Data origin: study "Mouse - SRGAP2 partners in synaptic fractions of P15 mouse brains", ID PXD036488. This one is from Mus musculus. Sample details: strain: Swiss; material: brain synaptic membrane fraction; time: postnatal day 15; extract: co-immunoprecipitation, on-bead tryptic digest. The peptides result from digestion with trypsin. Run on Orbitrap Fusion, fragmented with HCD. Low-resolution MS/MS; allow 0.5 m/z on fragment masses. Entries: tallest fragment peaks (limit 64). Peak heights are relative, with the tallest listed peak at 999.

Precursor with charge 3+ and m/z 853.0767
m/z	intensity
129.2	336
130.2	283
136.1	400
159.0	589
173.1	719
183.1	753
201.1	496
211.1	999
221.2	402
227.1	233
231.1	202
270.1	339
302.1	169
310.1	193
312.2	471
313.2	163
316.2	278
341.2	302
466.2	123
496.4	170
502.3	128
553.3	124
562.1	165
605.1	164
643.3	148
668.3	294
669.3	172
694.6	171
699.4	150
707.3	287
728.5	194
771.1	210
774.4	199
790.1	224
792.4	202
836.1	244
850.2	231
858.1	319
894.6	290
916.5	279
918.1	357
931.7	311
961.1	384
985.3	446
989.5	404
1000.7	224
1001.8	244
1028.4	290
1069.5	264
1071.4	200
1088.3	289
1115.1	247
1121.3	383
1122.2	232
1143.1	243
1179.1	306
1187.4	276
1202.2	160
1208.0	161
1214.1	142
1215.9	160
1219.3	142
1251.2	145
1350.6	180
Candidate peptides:
- SLDWNAEYEVYVVAENQQGKSK	90%
PTMs: none
Calculated mass: 2556.2132 Da
Precursor mass error: -1.9 ppm
Explained intensity: 31%
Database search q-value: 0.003
Observed mass: 2556.208 Da
Residues the ladder does not order: S1-L2, N5-Y8, E9-V10, E15-K22
Ions assigned:
173.1 → a2
159.0 → immonium W
201.1 → b2
989.5 → y9
136.1 → immonium Y
1121.3 → y19++
918.1 → y8
1179.1 → y20++
1028.4 → y18++
1088.3 → y10
316.2 → b3
1187.4 → y11
790.1 → y14++
1071.4 → y10-NH3
1350.6 → y12
502.3 → b4